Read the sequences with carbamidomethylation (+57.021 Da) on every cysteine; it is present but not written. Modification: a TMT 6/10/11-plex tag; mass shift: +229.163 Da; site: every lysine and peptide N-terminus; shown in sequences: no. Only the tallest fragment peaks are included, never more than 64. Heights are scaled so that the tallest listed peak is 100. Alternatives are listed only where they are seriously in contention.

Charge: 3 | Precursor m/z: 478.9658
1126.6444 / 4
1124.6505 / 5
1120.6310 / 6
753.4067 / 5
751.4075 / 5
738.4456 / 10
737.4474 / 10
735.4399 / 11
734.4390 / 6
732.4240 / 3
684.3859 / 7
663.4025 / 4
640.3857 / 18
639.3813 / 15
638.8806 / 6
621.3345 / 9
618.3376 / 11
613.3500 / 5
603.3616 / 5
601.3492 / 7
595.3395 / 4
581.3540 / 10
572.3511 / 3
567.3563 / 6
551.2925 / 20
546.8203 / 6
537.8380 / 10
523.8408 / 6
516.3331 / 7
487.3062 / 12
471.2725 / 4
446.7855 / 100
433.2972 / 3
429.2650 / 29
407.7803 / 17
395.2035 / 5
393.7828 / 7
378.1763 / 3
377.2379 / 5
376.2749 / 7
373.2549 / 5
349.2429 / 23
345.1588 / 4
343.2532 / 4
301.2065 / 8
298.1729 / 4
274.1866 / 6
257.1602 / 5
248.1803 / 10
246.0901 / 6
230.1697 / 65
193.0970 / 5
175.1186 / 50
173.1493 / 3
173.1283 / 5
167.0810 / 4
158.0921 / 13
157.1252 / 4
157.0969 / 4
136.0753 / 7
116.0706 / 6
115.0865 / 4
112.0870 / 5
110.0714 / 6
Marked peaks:
mz,ion
175.1186,y1
274.1866,y2
621.3345,y5
546.8203,y7^2
343.2532,b1
407.7803,b3^2
537.8380,b5^2
581.3540,b6^2
158.0921,y1-NH3
257.1602,y2-NH3
572.3511,b6-H2O^2
732.4240,internal-NKPY
112.0870,immonium R-NH3
136.0753,immonium Y
230.1697,cleaved tag
Call: LNKPYSVR (confident, 99%)
PTMs: only the fixed ones
Elemental formula: C60[13C]8H113N15[15N]2O16
Bonds covered: 5 of 7
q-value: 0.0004
Precursor neutral mass: 1433.876 Da
Likely also present: AQPSASLGVGYR, 3+, precursor 478.93. Ions: y3 395.2035, b2 429.2650, y5 551.2925, b4 613.3500, b5 684.3859, y7 751.4075

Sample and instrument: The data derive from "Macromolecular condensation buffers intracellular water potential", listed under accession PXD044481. The sample originates from Mus musculus. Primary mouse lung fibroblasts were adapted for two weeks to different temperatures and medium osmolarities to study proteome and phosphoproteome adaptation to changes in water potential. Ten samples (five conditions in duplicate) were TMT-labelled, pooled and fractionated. The proteins underwent trypsin digestion. Run on Q Exactive, fragmented with HCD.